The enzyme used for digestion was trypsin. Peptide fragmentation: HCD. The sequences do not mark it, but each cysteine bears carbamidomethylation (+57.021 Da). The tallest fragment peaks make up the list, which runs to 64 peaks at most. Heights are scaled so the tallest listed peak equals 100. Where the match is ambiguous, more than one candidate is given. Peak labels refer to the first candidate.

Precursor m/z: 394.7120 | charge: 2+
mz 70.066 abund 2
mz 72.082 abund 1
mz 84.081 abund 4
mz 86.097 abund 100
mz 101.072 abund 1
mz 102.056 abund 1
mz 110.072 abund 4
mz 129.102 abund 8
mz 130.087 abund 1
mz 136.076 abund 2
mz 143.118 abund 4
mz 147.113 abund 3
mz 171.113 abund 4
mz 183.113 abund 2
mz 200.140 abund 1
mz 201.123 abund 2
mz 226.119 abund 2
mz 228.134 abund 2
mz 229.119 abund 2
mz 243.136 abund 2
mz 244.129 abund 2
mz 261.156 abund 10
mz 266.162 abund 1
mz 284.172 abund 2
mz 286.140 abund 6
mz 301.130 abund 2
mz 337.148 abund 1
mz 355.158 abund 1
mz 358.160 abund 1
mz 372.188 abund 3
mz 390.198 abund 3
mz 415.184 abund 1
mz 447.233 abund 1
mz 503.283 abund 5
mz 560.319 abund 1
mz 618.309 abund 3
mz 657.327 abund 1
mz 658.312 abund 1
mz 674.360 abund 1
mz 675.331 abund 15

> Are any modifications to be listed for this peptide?
No.

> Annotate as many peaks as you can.
y1 at 147.113 | y2 at 261.156 | y3 at 390.198 | y4 at 503.283 | y5 at 618.309 | y6 at 675.331 | b2 at 171.113 | b3 at 286.140 | y1-H2O at 129.102 | y1-NH3 at 130.087 | y2-NH3 at 244.129 | y3-H2O at 372.188 | y6-H2O at 657.327 | a2 at 143.118 | int. DL-CO at 201.123 | int. DL at 229.119 | int. LE at 243.136 | int. DLE at 358.160 | int. GDLE at 415.184 | Imm-K-NH3 at 84.081 | Imm-L/I at 86.097 | Imm-E at 102.056

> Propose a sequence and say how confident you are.
LGDLENK - secure

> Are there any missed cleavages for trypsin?
It has none.